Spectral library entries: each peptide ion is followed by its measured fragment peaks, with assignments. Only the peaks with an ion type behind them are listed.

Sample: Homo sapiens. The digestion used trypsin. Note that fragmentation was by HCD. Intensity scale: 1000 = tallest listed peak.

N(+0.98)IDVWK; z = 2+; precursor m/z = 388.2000
* 129.1021 / 78 [y1-18]
* 130.0860 / 57 [y1-17]
* 147.1125 / 129 [y1]
* 159.0912 / 284 [imm. W]
* 187.1072 / 36 [internal-DV-28]
* 201.1229 / 1000 [a2]
* 215.1024 / 12 [internal-DV]
* 229.1174 / 61 [b2]
* 286.1540 / 24 [internal-VW]
* 315.1813 / 27 [y2-18]
* 316.1625 / 49 [y2-17]
* 333.1909 / 363 [y2]
* 344.1445 / 25 [b3]
* 401.1832 / 23 [internal-DVW]
* 432.2599 / 89 [y3]
* 547.2863 / 585 [y4]
* 660.3688 / 23 [y5]
Match probability: 0.90

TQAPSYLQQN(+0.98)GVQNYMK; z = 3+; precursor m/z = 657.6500
* 129.1020 / 258 [y1-18]
* 130.0863 / 150 [y1-17]
* 136.0754 / 423 [imm. Y]
* 147.1124 / 269 [y1]
* 185.0913 / 119 [internal-PS]
* 230.1130 / 789 [b2]
* 242.1492 / 250 [internal-LQ]
* 243.1076 / 100 [internal-QN]
* 244.0912 / 108 [internal-QN(+0.98)]
* 257.1237 / 106 [internal-QQ]
* 278.1522 / 275 [y2]
* 301.1504 / 434 [b3]
* 330.1432 / 169 [internal-PSY-18]
* 348.1544 / 288 [internal-PSY]
* 419.1926 / 146 [internal-APSY]
* 441.2151 / 215 [y3]
* 461.2397 / 163 [internal-PSYL]
* 467.2240 / 143 [b5-18]
* 485.2368 / 152 [b5]
* 555.2576 / 410 [y4]
* 589.2949 / 108 [internal-PSYLQ]
* 620.3021 / 124 [a6]
* 630.2883 / 490 [b6-18]
* 648.2970 / 1000 [b6]
* 666.2886 / 289 [y5-17]
* 683.3165 / 517 [y5]
* 743.3703 / 261 [b7-18]
* 744.3608 / 140 [b7-17]
* 761.3786 / 312 [b7]
* 782.3853 / 145 [y6]
* 835.8926 / 130 [y14^2]
* 839.4050 / 867 [y7]
* 871.4148 / 146 [y15^2]
* 872.4059 / 85 [b8-17]
* 889.4351 / 105 [b8]
* 954.4339 / 944 [y8]
* 1065.4667 / 461 [y9-17]
* 1082.4905 / 512 [y9]
* 1193.5244 / 282 [y10-17]
Match probability: 0.90